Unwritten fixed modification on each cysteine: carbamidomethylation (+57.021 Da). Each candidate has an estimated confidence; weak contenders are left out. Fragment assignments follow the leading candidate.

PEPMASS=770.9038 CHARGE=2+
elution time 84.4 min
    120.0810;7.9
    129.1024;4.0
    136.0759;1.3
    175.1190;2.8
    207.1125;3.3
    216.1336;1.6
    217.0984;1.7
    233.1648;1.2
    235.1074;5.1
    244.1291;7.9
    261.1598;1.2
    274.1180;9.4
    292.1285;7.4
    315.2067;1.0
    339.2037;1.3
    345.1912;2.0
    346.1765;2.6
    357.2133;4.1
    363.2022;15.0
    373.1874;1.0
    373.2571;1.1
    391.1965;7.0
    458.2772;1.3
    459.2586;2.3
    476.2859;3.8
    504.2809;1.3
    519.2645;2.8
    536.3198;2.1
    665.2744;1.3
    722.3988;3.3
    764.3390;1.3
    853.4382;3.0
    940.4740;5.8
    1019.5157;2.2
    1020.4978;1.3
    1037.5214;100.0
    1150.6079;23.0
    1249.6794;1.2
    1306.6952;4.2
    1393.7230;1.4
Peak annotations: y1 175.12; y3 373.26; y4 536.32; y5 722.40; y6 853.44; y7 940.47; y8 1037.52; y8^2 519.26; y9 1150.61; y10 1249.68; y11 1306.70; y12 1393.72; b2 235.11; b3 292.13; b4 391.20; b5 504.28; y8-H2O 1019.52; y8-NH3 1020.50; b2-H2O 217.10; b3-H2O 274.12; b4-H2O 373.19; a2 207.11; a4 363.20; a5 476.29; SGV internal 244.13; SGVL internal 357.21; PSMWY internal 665.27; PSMWYV internal 764.34; immonium F 120.08; immonium Y 136.08
Best candidate: FSGVLPSMWYVVR
Match probability: 0.99
Modified residues: none | Theoretical neutral mass: 1539.7908 Da | Backbone bonds with an ion: 11 of 12 | Protein match: Alpha-galactosidase (SMACR_05810, A0A8S8ZLT1) | Location: 701-713 | Organism: Sordaria macrospora | Neutral mass: 1539.793 Da

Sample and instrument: Taxon: Sordaria macrospora. Experimental condition: strain: R19027 (wild type); genotype: wild type; genome: PRJNA391581; material: mycelium; time: 7 days; medium: BMM liquid medium; method: trypsin digestion, pH 8. Enzyme used for proteolysis: trypsin.